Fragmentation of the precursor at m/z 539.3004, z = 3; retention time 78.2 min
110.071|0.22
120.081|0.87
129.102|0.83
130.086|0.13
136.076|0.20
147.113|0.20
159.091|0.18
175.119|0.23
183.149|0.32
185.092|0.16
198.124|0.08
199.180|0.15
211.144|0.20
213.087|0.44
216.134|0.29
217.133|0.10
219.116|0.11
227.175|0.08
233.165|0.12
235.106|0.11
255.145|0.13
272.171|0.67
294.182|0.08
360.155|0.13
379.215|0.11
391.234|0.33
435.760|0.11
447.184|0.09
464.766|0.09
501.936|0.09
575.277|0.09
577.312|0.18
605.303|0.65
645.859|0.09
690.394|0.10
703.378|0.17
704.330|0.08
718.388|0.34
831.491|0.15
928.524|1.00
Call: LPDFSKPLLGFEPR, almost certain
Formula: C77H118N18O20; Monoisotopic mass: 1614.8770 Da; Precursor mass error: +1.5 ppm; Cleavages seen: 7 of 13; Observed mass: 1614.879 Da
Explained peaks:
- 928.524: y8
- 120.081: imm(F)
- 272.171: y2
- 605.303: y5
- 213.087: int(PD)
- 718.388: y6
- 183.149: a2
- 216.134: int(SK)
- 175.119: y1
- 211.144: b2
- 703.378: y12^2+
- 185.092: int(PD-28)
- 199.180: int(LL-28)
- 360.155: int(PDF)
- 255.145: y2-17
- 235.106: int(FS)
- 447.184: int(PDFS)
- 464.766: y8^2+
- 645.859: y11^2+
- 227.175: int(LL)
- 198.124: int(SK-18)

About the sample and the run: Species of origin: Homo sapiens. Enzyme: trypsin. These are HCD spectra acquired on Q Exactive Plus.